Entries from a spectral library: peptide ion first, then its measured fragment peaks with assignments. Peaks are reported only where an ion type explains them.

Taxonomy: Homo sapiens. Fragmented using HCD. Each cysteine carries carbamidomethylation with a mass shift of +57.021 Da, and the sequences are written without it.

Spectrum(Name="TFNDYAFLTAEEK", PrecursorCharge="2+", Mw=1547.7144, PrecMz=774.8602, mz=[120.080,129.102,130.086,136.075,147.112,221.128,249.122,258.143,276.156,363.159,476.232,577.277,690.361,837.436,908.469,1071.534,1300.601], y=[32,16,8,34,12,100,33,12,9,7,13,29,10,41,54,26,31], ion=["immonium F","y(1)-H2O","y(1)-NH3","immonium Y","y(1)","a(2)","b(2)","y(2)-H2O","y(2)","b(3)","y(4)","y(5)","y(6)","y(7)","y(8)","y(9)","y(11)"])
Confidence: 99%

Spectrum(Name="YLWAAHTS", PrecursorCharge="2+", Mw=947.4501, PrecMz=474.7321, mz=[110.072,136.076,159.092,181.108,207.098,209.103,239.114,249.160,258.124,272.176,277.155,280.140,300.170,310.151,326.146,329.161,336.659,344.156,381.187,397.183,415.193,466.220,468.220,486.231,654.300,672.310,767.383,785.395], y=[13,100,22,2,2,8,6,63,2,1,10,5,1,2,12,1,1,16,4,8,8,11,6,13,13,28,2,4], ion=["immonium H","immonium Y","immonium W","internal AH-CO","y(2)","internal AH","internal HT","a(2)","internal WA","internal LW-CO","b(2)","internal AAH","internal LW","internal AHT","y(3)-H2O","internal WAA","y(6)²⁺","y(3)","internal AAHT","y(4)-H2O","y(4)","precursor-NH3²⁺","y(5)-H2O","y(5)","y(6)-H2O","y(6)","y(7)-H2O","y(7)"])
Confidence: 99%

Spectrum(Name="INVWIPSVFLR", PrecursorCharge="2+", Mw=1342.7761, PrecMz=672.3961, mz=[120.081,159.092,175.119,186.124,200.140,211.108,214.119,228.135,258.160,272.176,286.156,298.177,300.171,327.203,359.717,400.199,485.288,496.257,513.284,626.367,701.401,718.426,831.511,1017.590,1116.659], y=[25,9,9,5,5,7,4,68,4,5,12,2,3,29,3,7,5,3,12,5,4,100,30,45,15], ion=["immonium F","immonium W","y(1)","internal NV-CO","a(2)","b(2)-NH3","internal NV","b(2)","internal VW-CO","internal WI-CO","internal VW","internal IPS","internal WI","b(3)","y(6)²⁺","internal NVW","a(4)","b(4)-NH3","b(4)","b(5)","y(6)-NH3","y(6)","y(7)","y(8)","y(9)"])
Confidence: 99%